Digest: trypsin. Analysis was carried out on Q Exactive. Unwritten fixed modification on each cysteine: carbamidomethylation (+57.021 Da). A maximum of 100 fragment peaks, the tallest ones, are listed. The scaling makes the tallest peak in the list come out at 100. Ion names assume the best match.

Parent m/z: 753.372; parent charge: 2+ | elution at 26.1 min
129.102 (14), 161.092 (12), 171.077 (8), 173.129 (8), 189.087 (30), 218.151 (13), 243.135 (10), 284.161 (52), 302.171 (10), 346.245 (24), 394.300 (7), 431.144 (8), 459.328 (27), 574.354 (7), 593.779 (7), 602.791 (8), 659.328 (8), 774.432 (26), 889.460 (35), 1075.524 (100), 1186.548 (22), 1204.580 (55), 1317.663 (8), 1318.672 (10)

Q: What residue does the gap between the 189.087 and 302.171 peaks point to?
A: The separation is 113.084, consistent with leucine or isoleucine (L/I) at residue mass 113.084.

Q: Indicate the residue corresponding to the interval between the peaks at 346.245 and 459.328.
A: They sit 113.083 apart, and that matches leucine or isoleucine (L/I) (residue mass 113.084).

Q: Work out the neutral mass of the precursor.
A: 1504.729 Da, from (m/z − 1.00728) × 2.

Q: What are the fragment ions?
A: y2 = 218.151 | y3 = 346.245 | y4 = 459.328 | y5 = 574.354 | y7 = 774.432 | y8 = 889.460 | y10 = 1075.524 | y11 = 1204.580 | y11++ = 602.791 | y12 = 1317.663 | y12++ = 659.328 | b2 = 189.087 | b3 = 302.171 | y1-H2O = 129.102 | y11-H2O = 1186.548 | y11-H2O++ = 593.779 | b2-H2O = 171.077 | b3-H2O = 284.161 | a2 = 161.092 | internal-LE = 243.135 | internal-EGED = 431.144 | y12 isotope = 1318.672

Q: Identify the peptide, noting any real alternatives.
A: TSLEGEDAEDIKAK
Chance of being right: 99%

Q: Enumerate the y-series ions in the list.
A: y2, y3, y4, y5, y7, y8, y10, y11 and y12.

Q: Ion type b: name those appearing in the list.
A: b2 and b3.

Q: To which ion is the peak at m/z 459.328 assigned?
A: The ion y4 gives the peak at m/z 459.328; it corresponds to the last 4 residues (IKAK), charge 1+.

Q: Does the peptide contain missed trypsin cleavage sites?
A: No cut occurred after K12, so the count is 1.